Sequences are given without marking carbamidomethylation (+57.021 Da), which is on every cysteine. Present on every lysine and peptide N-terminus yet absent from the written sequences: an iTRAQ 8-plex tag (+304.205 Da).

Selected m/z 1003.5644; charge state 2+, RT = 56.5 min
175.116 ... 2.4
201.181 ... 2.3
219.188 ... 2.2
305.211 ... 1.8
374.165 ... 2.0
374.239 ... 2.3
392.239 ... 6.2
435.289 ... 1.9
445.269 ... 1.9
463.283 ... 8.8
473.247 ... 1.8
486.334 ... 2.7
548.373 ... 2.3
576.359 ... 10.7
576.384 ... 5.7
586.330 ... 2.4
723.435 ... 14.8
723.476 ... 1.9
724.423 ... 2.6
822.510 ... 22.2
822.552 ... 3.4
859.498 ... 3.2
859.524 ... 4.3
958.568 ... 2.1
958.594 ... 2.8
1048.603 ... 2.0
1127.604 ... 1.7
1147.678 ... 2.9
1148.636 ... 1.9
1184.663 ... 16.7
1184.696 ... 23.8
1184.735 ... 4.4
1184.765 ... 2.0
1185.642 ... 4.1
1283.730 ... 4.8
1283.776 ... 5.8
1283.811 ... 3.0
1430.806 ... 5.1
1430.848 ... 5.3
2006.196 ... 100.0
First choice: SALFVPEVPFEVLVR, very high
Modified residues: only the fixed ones; Chemical formula: C89[13C]7H152N21[15N]O24; Precursor mass error: -20.6 ppm; Cleavages seen: 9 of 14; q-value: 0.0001; Measured neutral mass: 2005.114 Da
Ions assigned: y1 at 175.12 | y4 at 486.33 | y7 at 859.50 | y8 at 958.57 | y10 at 1184.66 | y11 at 1283.73 | y12 at 1430.81 | b1 at 392.24 | b2 at 463.28 | b3 at 576.36 | b4 at 723.44 | b5 at 822.51 | b7 at 1048.60 | b8 at 1147.68 | b2-H2O at 445.27 | a2 at 435.29 | a3 at 548.37 | tag ion at 305.21

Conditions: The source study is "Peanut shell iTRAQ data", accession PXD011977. Organism: Arachis hypogaea. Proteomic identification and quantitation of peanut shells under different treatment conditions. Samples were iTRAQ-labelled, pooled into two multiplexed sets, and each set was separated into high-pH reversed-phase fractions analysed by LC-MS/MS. Experimental condition: run type: fraction series; material: shell; extract: high-pH reversed-phase peptide fraction; itraq channels: mixed treatment conditions. Digestion enzyme: trypsin. Instrument of acquisition: TripleTOF 5600.